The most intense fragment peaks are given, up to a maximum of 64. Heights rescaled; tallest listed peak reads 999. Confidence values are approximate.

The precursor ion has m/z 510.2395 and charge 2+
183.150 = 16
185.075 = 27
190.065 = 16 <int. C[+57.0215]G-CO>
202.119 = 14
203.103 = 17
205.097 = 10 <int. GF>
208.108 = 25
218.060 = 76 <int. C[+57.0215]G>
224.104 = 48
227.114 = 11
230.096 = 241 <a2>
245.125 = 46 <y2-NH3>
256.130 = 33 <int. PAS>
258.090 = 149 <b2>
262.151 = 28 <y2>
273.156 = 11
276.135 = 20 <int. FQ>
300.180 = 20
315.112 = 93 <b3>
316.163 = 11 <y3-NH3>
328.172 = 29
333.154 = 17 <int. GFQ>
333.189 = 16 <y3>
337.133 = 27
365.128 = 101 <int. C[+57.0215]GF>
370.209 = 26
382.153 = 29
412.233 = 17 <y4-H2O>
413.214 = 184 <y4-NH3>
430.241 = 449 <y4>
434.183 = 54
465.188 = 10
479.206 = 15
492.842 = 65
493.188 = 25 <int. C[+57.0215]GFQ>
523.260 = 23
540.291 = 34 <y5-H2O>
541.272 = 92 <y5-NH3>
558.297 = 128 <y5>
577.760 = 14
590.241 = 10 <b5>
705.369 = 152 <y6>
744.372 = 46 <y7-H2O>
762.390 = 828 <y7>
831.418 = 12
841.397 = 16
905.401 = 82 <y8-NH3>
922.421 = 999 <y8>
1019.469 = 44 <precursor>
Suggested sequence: PC[+57.0215]GFQPASR
Assignment confidence: 0.99
Precursor mass error: -1.0 ppm
Explained intensity: 89%
Species: Homo sapiens
Measured neutral mass: 1018.464 Da
Peptide ends: one end was not made by the enzyme
Order taken from the database: S8-R9

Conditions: Organism of origin: Homo sapiens. Digestion was done with trypsin. Acquired on Q Exactive. Fragment m/z values are singly charged equivalents where a charge could be assigned, and as recorded otherwise.